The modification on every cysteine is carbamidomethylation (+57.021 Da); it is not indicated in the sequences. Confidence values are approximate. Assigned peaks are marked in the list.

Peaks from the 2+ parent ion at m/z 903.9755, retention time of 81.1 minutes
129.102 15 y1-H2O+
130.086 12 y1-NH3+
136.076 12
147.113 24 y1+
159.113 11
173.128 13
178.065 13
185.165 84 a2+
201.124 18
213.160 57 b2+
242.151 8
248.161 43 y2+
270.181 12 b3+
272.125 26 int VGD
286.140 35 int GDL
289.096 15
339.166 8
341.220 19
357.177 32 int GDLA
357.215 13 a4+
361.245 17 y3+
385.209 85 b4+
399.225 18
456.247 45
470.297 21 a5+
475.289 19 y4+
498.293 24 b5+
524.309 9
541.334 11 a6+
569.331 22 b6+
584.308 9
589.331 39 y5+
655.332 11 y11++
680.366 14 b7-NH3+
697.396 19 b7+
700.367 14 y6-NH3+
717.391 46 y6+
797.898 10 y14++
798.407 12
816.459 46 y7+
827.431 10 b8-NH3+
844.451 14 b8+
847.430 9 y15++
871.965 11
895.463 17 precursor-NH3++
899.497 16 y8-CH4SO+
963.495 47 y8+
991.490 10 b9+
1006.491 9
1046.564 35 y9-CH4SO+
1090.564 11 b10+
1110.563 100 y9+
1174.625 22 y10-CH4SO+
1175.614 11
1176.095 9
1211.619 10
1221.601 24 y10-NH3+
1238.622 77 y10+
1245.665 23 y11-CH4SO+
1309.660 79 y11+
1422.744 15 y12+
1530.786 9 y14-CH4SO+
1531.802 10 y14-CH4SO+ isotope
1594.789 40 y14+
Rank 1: IVGDLAQFM[+15.9949]VQNNLTK, probability 0.99
Theoretical neutral mass: 1805.9346 Da
Bonds covered: 15 of 15
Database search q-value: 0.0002
Source protein: pyruvate carboxylase (WBGene00118450, A0A2A6BWF1)
Protein positions: 1545-1560
Taxon: Pristionchus pacificus
Measured neutral mass: 1805.936 Da

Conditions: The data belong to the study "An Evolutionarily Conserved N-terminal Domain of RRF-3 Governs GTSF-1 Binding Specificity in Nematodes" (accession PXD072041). Species in the dataset: Caenorhabditis briggsae and Pristionchus pacificus. Experimental condition: material: whole animals (gravid adults); genotype: wild type; treatment: IgG control (rabbit IgG); time: adult; extract: immunoprecipitation. Proteolysis: trypsin. Acquisition details: instrument Q Exactive Plus, fragmentation HCD.